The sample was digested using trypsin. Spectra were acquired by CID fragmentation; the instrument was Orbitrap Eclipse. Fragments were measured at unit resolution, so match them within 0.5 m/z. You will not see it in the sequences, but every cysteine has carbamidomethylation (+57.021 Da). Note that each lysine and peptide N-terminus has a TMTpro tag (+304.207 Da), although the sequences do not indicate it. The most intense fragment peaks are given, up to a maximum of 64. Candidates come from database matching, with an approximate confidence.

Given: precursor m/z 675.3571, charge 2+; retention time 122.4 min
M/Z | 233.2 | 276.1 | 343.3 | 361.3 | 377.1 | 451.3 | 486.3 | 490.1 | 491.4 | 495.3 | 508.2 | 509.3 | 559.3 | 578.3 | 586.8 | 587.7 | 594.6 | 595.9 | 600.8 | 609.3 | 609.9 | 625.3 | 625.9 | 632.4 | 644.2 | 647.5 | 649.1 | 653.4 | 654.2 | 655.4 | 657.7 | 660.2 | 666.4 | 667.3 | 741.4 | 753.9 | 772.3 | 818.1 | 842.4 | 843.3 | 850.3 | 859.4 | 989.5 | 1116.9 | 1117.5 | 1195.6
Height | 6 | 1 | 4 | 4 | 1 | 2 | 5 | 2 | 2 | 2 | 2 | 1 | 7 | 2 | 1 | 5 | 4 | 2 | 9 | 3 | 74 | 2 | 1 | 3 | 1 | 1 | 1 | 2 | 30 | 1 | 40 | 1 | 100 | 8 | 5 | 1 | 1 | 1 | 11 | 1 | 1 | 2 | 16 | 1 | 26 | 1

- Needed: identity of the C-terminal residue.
  L/I (leucine or isoleucine).

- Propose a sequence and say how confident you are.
    WSYTFQTL (confidence 99%)

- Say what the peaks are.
  233.2: y_2
361.3: y_3
508.2: y_4
609.3: y_5
741.4: b_3
842.4: b_4
989.5: b_5
1117.5: b_6
343.3: y_3-H2O
666.4: precursor-H2O(2+)
843.3: b_4 M+1

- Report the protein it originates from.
  Deoxyguanosine kinase, mitochondrial (Dguok, Q9QX60), residues 106 to 113.

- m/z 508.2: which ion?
  The identity of the m/z 508.2 peak is y_4: the last 4 residues (FQTL), charge 1+.

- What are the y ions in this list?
  y2, y3, y4 and y5.

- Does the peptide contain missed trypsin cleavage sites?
  Count: 0.